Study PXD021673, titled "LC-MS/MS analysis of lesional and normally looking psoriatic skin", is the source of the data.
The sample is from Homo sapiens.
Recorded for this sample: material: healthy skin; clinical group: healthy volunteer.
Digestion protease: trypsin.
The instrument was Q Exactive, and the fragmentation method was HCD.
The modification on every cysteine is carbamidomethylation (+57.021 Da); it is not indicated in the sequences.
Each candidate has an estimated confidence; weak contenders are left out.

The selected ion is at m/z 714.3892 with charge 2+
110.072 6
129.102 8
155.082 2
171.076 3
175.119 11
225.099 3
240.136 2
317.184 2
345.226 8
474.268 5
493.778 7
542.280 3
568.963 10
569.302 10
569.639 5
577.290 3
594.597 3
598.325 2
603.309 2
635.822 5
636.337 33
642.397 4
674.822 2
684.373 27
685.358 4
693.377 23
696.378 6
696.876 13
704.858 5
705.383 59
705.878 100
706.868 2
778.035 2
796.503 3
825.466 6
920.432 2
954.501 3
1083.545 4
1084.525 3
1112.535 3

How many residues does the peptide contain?
The peptide is 12 residues long.

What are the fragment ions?
m/z 175.119: y1 +R
m/z 345.226: y3 +GI
m/z 474.268: y4 +E
m/z 603.309: y5 +E
m/z 493.778: y8^2+ +RAR
m/z 598.325: b5
m/z 825.466: b7 +AR
m/z 954.501: b8 +E
m/z 1083.545: b9 +E
m/z 542.280: b9^2+
m/z 705.383: precursor-H2O^2+
m/z 705.878: precursor-NH3^2+

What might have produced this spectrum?
LQAERAREEGIR
ID confidence: 99%

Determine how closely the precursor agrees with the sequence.
The expected m/z is 714.3893, making the error -0.2 ppm.

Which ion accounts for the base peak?
m/z 705.878 corresponds to precursor-NH3^2+, i.e. the whole peptide after loss of ammonia.